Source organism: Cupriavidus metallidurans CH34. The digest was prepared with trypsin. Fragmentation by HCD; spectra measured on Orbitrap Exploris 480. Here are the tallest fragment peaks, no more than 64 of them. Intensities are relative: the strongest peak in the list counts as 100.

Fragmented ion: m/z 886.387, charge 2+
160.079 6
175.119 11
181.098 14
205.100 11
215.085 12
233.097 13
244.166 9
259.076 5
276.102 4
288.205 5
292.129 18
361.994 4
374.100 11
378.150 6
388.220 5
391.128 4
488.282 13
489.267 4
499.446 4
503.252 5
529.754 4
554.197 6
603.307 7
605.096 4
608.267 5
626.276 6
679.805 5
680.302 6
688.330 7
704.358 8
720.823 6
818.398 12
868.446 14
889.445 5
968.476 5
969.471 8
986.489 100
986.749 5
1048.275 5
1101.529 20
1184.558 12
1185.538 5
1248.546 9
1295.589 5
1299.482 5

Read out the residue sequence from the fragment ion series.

Neutral mass 1770.759 Da (precursor m/z 886.387, 2+).

y ions in order from the C-terminus, measured from water plus a proton (19.018):
y1 175.119: +156.101 = R
y2 288.205: +113.086 = L/I
y4 488.282: +200.077 = possibly A + E
y5 603.307: +115.025 = D
y6 704.358: +101.051 = T
y7 818.398: +114.040 = N
y8 889.445: +71.047 = A
y9 986.489: +97.044 = P
y10 1101.529: +115.040 = D
y11 1248.546: +147.017 = M(+15.99)
Interval from the last y ion to the full peptide (MH+): 523.22 = an open gap

Together the steps give <523.22>M(ox)DPANTD<200.077>LR, with each open stretch written as its mass. Mass does not tell L from I, so L stands for either.

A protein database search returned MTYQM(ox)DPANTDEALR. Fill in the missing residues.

- MTYQ: calculated 523.210, observed 523.22
- EA: calculated 200.080, observed 200.077
Peptide mass: 1770.755 Da (calculated).

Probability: 99%
Peak assignments:
* 175.12 = y1
* 205.10 = a2
* 215.09 = b2-H2O
* 233.10 = b2
* 276.10 = QM(ox) internal
* 288.21 = y2
* 292.13 = YQ internal
* 378.15 = b3-H2O
* 391.13 = QM(ox)D internal
* 488.28 = y4
* 603.31 = y5
* 679.81 = y12-H2O++
* 680.30 = y12-NH3++
* 704.36 = y6
* 818.40 = y7
* 889.45 = y8
* 968.48 = y9-H2O
* 969.47 = y9-NH3
* 986.49 = y9
* 1101.53 = y10
* 1184.56 = y11-CH4SO
* 1248.55 = y11